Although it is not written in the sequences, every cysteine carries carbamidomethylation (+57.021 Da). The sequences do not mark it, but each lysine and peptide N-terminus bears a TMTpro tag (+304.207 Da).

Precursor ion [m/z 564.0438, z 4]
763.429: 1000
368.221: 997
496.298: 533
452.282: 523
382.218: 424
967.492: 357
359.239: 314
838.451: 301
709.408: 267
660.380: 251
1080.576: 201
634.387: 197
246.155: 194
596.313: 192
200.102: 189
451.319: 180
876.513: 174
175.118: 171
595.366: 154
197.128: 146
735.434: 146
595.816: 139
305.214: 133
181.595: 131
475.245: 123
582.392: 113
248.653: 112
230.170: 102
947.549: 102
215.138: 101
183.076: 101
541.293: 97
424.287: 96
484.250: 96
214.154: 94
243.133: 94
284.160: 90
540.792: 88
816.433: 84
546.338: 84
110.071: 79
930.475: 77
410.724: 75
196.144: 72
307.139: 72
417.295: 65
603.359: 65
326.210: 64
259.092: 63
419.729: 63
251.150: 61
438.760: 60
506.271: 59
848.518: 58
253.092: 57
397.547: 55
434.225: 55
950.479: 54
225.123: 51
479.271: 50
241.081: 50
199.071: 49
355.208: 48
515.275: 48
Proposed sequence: FLS(ph)ELAQLEENVHLAR [0.99]
Calculated mass: 2252.1527 Da
Precursor mass error: -2.9 ppm
Intensity explained: 63%
Cleavages seen: 10 of 15
From protein: Myomesin 2 (Myom2, Q14BI5)
Protein positions: 104-119
Annotated peaks: 110.07 [immonium H], 175.12 [y1], 200.10 [int(AQ)], 215.14 [int(EL-CO)], 225.12 [int(EL-H2O)], 241.08 [int(EE-H2O)], 243.13 [int(EL)], 246.16 [y2], 248.65 [y4++], 251.15 [int(HL)], 259.09 [int(EE)], 305.21 [intact tag], 355.21 [y6++], 359.24 [y3], 410.72 [y7-H2O++], 419.73 [y7++], 424.29 [a1], 452.28 [b1], 475.25 [y8-H2O++], 479.27 [y4-NH3], 484.25 [y8++], 496.30 [y4], 540.79 [y9++], 541.29 [y9++ isotope], 595.37 [y5], 595.82 [y10-H2O++], 596.31 [y10-NH3++], 634.39 [b3-H3PO4], 709.41 [y6], 763.43 [b4-H3PO4], 838.45 [y7], 876.51 [b5-H3PO4], 947.55 [b6-H3PO4], 967.49 [y8], 1080.58 [y9]

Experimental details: The sample under study is from Mus musculus. Sample conditions: strain: Collaborative Cross strains (mixed in multiplex); material: heart; treatment: fasted 6 hours; extract: Fe-NTA phosphopeptide enrichment; multiplexed samples: male and female mice of 58 Collaborative Cross strains plus pooled reference. Digestion of the proteins employed trypsin. The data were collected using HCD fragmentation.